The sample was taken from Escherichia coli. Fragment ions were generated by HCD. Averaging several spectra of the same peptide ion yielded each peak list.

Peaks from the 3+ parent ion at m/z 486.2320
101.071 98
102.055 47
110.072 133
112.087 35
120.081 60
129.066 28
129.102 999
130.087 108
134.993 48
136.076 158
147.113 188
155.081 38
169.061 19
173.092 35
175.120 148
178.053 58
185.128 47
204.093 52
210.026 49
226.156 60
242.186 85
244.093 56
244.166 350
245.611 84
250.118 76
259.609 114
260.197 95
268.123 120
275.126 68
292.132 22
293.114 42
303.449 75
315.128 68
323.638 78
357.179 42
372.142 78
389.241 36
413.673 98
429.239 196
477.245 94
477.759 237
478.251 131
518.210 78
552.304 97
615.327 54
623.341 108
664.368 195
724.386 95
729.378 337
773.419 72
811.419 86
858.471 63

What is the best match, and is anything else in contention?
HHDQQSTAYELK - near certain, 99%

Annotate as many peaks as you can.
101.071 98 immonium Q
102.055 47 immonium E
110.072 133 immonium H
112.087 35 ?
120.081 60 ?
129.066 28 ?
129.102 999 y1-H2O+
130.087 108 y1-NH3+
134.993 48 ?
136.076 158 immonium Y
147.113 188 y1+
155.081 38 ?
169.061 19 ?
173.092 35 ?
175.120 148 ?
178.053 58 ?
185.128 47 ?
204.093 52 ?
210.026 49 ?
226.156 60 ?
242.186 85 y2-H2O+
244.093 56 ?
244.166 350 ?
245.611 84 ?
250.118 76 ?
259.609 114 b4++
260.197 95 y2+
268.123 120 ?
275.126 68 b2+
292.132 22 ?
293.114 42 ?
303.449 75 ?
315.128 68 b5-NH3++
323.638 78 b5++
357.179 42 ?
372.142 78 b3-H2O+
389.241 36 y3+
413.673 98 ?
429.239 196 ?
477.245 94 ?
477.759 237 ?
478.251 131 ?
518.210 78 b4+
552.304 97 y4+
615.327 54 ?
623.341 108 y5+
664.368 195 ?
724.386 95 y6+
729.378 337 ?
773.419 72 ?
811.419 86 y7+
858.471 63 ?

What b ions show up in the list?
b2, b4 and b5.